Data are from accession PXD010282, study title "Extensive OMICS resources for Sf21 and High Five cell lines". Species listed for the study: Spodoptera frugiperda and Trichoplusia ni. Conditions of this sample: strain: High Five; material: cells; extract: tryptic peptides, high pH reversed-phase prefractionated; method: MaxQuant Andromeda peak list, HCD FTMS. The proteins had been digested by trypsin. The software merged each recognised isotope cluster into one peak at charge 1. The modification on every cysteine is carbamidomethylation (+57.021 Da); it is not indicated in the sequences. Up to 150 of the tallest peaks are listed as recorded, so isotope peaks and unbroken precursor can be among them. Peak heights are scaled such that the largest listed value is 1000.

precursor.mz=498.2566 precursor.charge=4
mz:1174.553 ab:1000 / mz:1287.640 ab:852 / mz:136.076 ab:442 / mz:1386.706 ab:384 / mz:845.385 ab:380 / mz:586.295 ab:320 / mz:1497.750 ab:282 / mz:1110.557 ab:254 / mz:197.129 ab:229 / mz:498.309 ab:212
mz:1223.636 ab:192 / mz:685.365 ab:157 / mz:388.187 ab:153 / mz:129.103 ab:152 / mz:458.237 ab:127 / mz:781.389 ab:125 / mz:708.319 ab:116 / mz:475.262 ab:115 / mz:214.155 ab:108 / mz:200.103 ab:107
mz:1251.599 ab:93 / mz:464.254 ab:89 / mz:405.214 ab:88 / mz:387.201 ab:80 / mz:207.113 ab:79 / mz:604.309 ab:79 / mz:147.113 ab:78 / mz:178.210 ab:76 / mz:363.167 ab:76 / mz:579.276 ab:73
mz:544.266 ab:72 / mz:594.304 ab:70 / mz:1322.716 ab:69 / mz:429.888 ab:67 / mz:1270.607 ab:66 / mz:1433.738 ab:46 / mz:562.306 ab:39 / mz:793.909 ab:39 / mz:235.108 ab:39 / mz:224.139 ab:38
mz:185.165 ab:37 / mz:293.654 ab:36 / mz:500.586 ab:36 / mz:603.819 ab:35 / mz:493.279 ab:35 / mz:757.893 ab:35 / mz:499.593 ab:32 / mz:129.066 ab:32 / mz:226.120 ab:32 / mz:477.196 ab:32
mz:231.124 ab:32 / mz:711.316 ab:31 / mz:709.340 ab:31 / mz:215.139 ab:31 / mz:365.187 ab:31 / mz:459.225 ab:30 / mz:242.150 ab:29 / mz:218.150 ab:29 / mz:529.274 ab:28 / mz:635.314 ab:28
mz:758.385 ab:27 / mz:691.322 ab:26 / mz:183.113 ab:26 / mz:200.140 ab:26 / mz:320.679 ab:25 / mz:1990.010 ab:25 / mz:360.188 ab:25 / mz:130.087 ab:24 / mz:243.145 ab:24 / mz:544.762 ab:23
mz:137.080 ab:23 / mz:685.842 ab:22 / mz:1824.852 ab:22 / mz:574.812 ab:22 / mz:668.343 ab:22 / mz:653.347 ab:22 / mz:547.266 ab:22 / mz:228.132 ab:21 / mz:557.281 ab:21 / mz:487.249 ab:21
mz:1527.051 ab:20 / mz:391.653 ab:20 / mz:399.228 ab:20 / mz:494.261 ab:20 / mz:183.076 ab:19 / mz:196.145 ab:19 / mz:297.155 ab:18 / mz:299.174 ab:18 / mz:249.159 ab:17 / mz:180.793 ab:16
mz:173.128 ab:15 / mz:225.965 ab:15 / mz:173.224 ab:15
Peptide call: QLYAQVISNKHEDVM[Oxidation]AK (0.99)
Formula: C86H140N24O28S
Calculated monoisotopic mass: 1988.9990 Da
Precursor error: -0.8 ppm
Explained intensity: 78%
Cleavages seen: 15 of 16
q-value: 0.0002
Protein's organism: Spodoptera frugiperda
Observed mass: 1988.997 Da
Order taken from the database: Q1-L2
Ion assignments:
129.103  y1-H2O
130.087  y1-NH3
136.076  imm. Y
137.080  imm. Y M+1
147.113  y1
200.103  internal AQ
200.140  y2-H2O
207.113  internal YA-CO
214.155  a2
218.150  y2
224.139  b2-H2O
235.108  internal YA
242.150  b2
243.145  internal NK
299.174  internal AQV
363.167  internal YAQ
365.187  y3
387.201  b3-H2O
388.187  b3-NH3
405.214  b3
429.888  y11+++
458.237  b4-H2O
459.225  b4-NH3
464.254  y4
487.249  y8++
529.274  y14+++
544.266  y9++
579.276  y5
586.295  b5-H2O
604.309  b5
635.314  y11-H2O++
685.365  b6-H2O
708.319  y6
757.893  y13++
781.389  y7-CH4SO
845.385  y7
1110.557  y10-CH4SO
1174.553  y10
1223.636  y11-CH4SO
1270.607  y11-NH3
1287.640  y11
1322.716  y12-CH4SO
1386.706  y12
1497.750  y13-NH3
1990.010  prec